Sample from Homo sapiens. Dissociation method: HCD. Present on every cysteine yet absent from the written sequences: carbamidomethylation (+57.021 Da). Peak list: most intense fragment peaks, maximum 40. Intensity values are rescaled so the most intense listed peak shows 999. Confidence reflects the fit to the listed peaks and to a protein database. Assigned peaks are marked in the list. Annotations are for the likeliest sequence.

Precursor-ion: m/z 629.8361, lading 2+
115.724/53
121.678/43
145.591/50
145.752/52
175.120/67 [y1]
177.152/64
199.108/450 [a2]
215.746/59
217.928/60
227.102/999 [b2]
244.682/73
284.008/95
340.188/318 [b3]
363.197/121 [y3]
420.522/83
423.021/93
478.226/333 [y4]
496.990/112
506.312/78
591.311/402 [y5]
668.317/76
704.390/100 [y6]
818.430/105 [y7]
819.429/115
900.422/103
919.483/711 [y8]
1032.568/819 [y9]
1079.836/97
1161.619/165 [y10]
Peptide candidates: {"PEITNLIN[Deamidated]STR": 0.99}
PTMs: deamidation on N8 | Cleavages seen: 9 of 10 | Species: Homo sapiens | Residues whose order the peaks leave open: S9-T10